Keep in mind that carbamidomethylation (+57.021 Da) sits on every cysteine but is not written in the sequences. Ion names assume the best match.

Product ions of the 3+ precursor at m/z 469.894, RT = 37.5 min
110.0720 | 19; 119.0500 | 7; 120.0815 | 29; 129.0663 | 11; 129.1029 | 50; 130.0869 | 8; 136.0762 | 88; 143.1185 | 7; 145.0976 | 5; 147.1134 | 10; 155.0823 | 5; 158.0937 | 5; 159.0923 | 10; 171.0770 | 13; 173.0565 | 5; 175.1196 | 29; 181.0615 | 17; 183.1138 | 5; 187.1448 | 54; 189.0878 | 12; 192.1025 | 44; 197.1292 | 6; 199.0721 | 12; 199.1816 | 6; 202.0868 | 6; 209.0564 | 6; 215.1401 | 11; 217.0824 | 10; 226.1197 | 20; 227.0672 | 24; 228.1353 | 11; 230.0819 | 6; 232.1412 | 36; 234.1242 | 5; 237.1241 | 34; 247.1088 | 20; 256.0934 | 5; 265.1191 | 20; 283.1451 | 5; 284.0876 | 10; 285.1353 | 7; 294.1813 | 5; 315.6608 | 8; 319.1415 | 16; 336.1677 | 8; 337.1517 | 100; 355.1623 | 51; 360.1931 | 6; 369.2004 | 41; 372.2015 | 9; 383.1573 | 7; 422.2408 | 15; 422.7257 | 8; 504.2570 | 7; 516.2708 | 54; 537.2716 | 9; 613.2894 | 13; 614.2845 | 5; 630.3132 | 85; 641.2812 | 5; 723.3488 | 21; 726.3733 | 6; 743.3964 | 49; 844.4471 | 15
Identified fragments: 175.1196 (y1 +R), 232.1412 (y2 +G), 369.2004 (y3 +H), 516.2708 (y4 +F), 630.3132 (y5 +N), 315.6608 (y5 2+), 743.3964 (y6 +L), 372.2015 (y6 2+), 844.4471 (y7 +T), 422.7257 (y7 2+), 504.2570 (y8 2+ +Y), 158.0937 (y1-NH3), 613.2894 (y5-NH3), 726.3733 (y6-NH3), 227.0672 (b2-H2O), 284.0876 (b3-H2O), 383.1573 (b4-H2O), 217.0824 (a2), 173.0565 (internal-N(+0.98)G), 187.1448 (internal-TL-CO), 197.1292 (internal-TL-H2O), 215.1401 (internal-TL), 228.1353 (internal-LN), 237.1241 (internal-YT-CO), 247.1088 (internal-YT-H2O), 265.1191 (internal-YT), 285.1353 (internal-FH), 110.0720 (imm(H)), 120.0815 (imm(F)), 136.0762 (imm(Y))
Match: EN(+0.98)GVYTLNFHGR [0.99]
Mods: deamidation on N2 | Chemical formula: C62H90N18O20 | Intensity explained: 58% | Backbone bonds with an ion: 8 of 11 | Protein match: Tubby-related protein 2 (TULP2, O00295) | Location: 455-466 | Neutral mass: 1406.660 Da

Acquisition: Material from Homo sapiens was analysed. Enzyme: trypsin. The spectra were recorded with HCD fragmentation.